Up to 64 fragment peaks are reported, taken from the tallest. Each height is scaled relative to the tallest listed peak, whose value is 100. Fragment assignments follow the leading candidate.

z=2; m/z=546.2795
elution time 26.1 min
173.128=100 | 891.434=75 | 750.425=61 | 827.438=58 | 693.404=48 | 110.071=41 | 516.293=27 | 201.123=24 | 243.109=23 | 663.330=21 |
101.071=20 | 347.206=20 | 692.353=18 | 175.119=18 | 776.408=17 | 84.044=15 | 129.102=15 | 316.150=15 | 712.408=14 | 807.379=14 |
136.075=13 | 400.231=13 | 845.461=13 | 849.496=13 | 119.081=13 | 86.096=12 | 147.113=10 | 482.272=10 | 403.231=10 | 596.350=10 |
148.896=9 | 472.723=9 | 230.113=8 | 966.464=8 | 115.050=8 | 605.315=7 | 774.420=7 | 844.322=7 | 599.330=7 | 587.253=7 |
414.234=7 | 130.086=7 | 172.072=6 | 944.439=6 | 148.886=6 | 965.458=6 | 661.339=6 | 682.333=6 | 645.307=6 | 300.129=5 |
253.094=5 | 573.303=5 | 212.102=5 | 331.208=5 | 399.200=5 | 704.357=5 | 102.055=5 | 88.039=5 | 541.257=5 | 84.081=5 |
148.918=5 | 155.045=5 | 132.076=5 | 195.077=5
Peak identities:
| m/z | ion |
|---|---|
| 84.044 | imm. Q-NH3 |
| 86.096 | imm. L/I |
| 88.039 | imm. D |
| 101.071 | imm. Q |
| 173.128 | a2 |
| 175.119 | y1 |
| 201.123 | b2 |
| 316.150 | b3 |
| 331.208 | y3 |
| 516.293 | y5 |
| 599.330 | y6-CH4SO |
| 663.330 | y6 |
| 712.408 | y7-CH4SO |
| 776.408 | y7 |
| 827.438 | y8-CH4SO |
| 891.434 | y8 |
Suggested sequence: TVDLM[+15.9949]GQGVR
Reliability: 0.99
Could also be: -
Formula: C44H78N14O16S
Error: +0.3 ppm
Share of listed intensity explained: 45%
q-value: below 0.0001
Protein match: Protein-serine/threonine kinase (TGME49_318560, A0A125YPJ8)
Position in protein: 198-207
Order not fixed by the main ion series: T1-V2, G6-Q7, G8-V9
Probably mixed in: GGQVGPPVPAGR/2 at m/z 546.30, with b2 115.050, b3 243.109, b5 399.200, y4 400.231, y6 596.350, y7 693.404, y8 750.425, y9 849.496

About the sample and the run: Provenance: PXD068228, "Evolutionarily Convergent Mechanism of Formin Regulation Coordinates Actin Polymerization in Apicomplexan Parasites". Organism: Toxoplasma gondii ME49. Sample conditions: strain: ME49; extract: in-gel tryptic digest. Digestion: trypsin. Acquired on Orbitrap Eclipse.